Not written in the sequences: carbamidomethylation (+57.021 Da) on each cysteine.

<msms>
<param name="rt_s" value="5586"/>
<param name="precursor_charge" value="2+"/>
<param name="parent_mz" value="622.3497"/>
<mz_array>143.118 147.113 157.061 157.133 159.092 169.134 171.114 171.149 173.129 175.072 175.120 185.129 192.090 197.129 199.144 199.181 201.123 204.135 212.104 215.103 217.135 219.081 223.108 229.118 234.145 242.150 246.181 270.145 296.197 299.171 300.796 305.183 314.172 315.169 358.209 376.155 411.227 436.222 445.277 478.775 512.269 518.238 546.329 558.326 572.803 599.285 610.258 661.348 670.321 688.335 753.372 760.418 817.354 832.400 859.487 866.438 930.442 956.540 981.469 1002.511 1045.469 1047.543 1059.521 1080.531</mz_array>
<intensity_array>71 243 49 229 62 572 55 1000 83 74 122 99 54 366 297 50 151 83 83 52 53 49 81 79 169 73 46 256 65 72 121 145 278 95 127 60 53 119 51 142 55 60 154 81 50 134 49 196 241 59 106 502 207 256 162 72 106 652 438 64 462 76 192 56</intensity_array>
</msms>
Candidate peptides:
1. SSLPVVDTLQGK (prob. 0.99)
Molecular formula: C54H94N14O19
Theoretical neutral mass: 1242.6820 Da
Mass error: +2.3 ppm
Intensity explained: 31%
Bond coverage: 9 of 11
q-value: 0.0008
Specificity: one end was not made by the enzyme
Ions assigned: 147.113 = y(1); 157.061 = b(2)-H2O; 175.072 = b(2); 204.135 = y(2); 270.145 = b(3)-H2O; 296.197 = int. PVV; 299.171 = int. LQG; 314.172 = int. VVD; 315.169 = y(3)-NH3; 411.227 = int. PVVD; 445.277 = y(4); 478.775 = y(9) 2+; 512.269 = int. PVVDT; 546.329 = y(5); 661.348 = y(6); 760.418 = y(7); 859.487 = y(8); 956.540 = y(9)

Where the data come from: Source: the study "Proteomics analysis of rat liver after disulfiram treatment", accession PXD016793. The specimen is from Rattus norvegicus. Recorded for this sample: strain: Sprague-Dawley; material: liver; treatment: disulfiram; dose: 100 mg/kg body weight; medium: standard diet; time: 12 weeks. Cleaved with trypsin. Peptides were fragmented with HCD and the spectra were recorded on Q Exactive.